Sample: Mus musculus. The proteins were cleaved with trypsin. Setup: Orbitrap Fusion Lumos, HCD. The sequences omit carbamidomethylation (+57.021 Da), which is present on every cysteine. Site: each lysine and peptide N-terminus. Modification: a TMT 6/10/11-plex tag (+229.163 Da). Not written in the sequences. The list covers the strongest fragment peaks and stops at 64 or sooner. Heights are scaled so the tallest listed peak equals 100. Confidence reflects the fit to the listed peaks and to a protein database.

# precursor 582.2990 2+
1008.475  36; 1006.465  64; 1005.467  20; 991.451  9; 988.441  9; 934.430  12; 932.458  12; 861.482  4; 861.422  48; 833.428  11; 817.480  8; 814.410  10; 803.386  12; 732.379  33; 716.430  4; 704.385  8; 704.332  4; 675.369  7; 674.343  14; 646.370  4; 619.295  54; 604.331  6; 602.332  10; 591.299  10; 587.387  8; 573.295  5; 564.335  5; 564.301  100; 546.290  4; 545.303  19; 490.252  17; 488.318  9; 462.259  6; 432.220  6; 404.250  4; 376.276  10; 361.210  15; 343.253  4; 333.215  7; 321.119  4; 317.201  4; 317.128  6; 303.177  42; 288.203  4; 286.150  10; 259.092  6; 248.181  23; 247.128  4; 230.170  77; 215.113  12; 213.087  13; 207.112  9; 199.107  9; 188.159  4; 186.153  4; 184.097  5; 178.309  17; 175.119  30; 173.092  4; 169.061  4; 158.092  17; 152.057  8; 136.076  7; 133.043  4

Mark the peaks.
175.12 (y1+ +R), 303.18 (y3+ +AG), 432.22 (y4+ +E), 545.30 (y5+ +L), 674.34 (y6+ +E), 803.39 (y7+ +E), 361.21 (b1+ +M), 490.25 (b2+ +E), 619.30 (b3+ +E), 732.38 (b4+ +L), 861.42 (b5+ +E), 932.46 (b6+ +A), 158.09 (y1-NH3+), 215.11 (y2-NH3+), 286.15 (y3-NH3+), 333.22 (a1+), 462.26 (a2+), 591.30 (a3+), 704.39 (a4+), 833.43 (a5+), 573.30 (precursor-H2O++), 230.17 (whole tag)

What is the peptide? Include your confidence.
MEELEAGR (confident)

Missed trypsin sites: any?
None were missed.

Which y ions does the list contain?
y1, y3, y4, y5, y6 and y7.

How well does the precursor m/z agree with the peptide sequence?
Using the theoretical m/z of 582.3000, one obtains an error of -1.8 ppm.

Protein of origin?
Galactokinase (Galk1, Q9R0N0), residues 260 to 267.